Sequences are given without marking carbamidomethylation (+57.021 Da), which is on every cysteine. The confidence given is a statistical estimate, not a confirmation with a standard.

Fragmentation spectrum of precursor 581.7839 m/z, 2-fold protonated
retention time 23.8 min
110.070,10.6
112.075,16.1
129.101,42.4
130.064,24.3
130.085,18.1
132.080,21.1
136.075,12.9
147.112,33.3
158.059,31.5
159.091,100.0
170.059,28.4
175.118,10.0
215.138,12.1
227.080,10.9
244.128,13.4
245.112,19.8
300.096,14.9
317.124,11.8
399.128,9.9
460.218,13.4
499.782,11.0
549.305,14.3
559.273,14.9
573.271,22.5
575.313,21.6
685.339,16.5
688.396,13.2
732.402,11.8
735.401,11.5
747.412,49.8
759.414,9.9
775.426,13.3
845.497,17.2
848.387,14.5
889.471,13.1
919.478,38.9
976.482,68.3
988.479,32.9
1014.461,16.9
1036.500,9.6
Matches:
  WGGDIRW(+15.99)EK [0.70]
  none of these [0.30]
Peak annotations: 159.09 imm W, 976.48 y8, 747.41 y5, 129.10 y1-H2O, 147.11 y1, 573.27 precursor-NH3²⁺, 130.09 y1-NH3, 685.34 b6, 460.22 y3-H2O

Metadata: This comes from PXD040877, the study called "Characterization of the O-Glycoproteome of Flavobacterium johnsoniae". Origin (species): Flavobacterium johnsoniae UW101. Experimental condition: strain: UW101; material: soluble fraction; extract: SDS-PAGE gel bands, trypsin digest. Digestion was done with trypsin. Instrument of acquisition: Orbitrap Fusion Lumos.